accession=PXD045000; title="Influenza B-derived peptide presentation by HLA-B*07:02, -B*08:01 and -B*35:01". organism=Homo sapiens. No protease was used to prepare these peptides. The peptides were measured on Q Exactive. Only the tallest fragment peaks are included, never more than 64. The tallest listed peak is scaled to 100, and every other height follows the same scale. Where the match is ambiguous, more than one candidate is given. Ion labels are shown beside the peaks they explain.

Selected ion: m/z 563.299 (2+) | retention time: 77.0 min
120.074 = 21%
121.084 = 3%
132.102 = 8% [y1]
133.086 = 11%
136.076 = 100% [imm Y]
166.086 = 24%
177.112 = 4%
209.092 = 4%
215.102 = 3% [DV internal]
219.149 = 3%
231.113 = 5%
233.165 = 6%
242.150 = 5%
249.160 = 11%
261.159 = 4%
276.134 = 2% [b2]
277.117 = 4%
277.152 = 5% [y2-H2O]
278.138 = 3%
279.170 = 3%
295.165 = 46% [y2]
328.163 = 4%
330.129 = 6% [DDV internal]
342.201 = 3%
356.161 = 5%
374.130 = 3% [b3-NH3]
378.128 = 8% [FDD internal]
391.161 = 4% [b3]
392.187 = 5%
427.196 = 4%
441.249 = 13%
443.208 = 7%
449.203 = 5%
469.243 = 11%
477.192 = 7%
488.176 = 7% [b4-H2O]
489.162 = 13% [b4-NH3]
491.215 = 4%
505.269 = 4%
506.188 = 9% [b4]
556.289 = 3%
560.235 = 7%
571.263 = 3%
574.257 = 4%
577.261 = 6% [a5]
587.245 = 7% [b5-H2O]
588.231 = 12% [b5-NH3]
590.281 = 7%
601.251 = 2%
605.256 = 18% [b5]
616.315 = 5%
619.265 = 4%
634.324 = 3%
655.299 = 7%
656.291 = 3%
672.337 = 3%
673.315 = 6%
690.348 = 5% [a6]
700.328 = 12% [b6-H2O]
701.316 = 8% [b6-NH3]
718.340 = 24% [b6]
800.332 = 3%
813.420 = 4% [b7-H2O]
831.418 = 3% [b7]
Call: QFDDVLIYL
Assignment confidence: near certain, 99%
Modifications: none | Monoisotopic mass: 1124.5754 Da | Explained intensity: 56% | Bonds covered: 7 of 8 | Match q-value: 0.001 | Organism: Homo sapiens